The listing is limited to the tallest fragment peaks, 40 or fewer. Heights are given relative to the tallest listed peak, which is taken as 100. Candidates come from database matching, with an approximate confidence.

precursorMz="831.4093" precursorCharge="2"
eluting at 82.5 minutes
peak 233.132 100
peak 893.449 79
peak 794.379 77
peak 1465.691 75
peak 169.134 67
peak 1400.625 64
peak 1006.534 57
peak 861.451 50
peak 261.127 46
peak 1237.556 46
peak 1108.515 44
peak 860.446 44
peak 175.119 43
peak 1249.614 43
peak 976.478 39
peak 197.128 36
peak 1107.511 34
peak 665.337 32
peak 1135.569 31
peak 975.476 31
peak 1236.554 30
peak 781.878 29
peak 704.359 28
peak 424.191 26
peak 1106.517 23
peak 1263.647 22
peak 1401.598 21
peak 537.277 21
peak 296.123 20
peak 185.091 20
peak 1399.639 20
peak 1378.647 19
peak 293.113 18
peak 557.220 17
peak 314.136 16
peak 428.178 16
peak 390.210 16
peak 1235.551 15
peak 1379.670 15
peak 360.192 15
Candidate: VPSENELVEQFGASR
Conf.: 0.99
Not ruled out: none in contention
Modifications: none; Monoisotopic mass: 1660.8057 Da; Precursor error: -1.0 ppm; Matched intensity: 52%; Backbone bonds with an ion: 12 of 14; Protein match: Histidine utilization repressor (hutC, Q1LD65); Taxon: Cupriavidus metallidurans
Fragment annotation: {"169.134": "a_2", "175.119": "y_1", "185.091": "int PS", "197.128": "b_2", "296.123": "int PSE-H2O", "314.136": "int PSE", "390.210": "y_4", "428.178": "int PSEN", "537.277": "y_5", "557.220": "int PSENE", "665.337": "y_6", "781.878": "y_14++", "794.379": "y_7", "893.449": "y_8", "1006.534": "y_9", "1108.515": "b_10-NH3", "1135.569": "y_10", "1249.614": "y_11", "1378.647": "y_12", "1465.691": "y_13"}
Probable co-eluting peptide: M[Oxidation]LYEMDGVSEELAR, 2+, precursor 829.87. Ions: b_2 261.127, b_3 424.191, y_6 704.359, y_8 860.446, y_9 975.476, y_10 1106.517, y_11 1235.551

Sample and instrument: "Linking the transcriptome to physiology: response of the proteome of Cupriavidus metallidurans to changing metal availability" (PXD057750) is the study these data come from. Organism of origin: Cupriavidus metallidurans CH34. Experimental condition: medium: Tris-buffered mineral salt medium with sodium gluconate. Protein digestion was performed with trypsin. Instrument used: Orbitrap Exploris 480. Fragmentation used: HCD.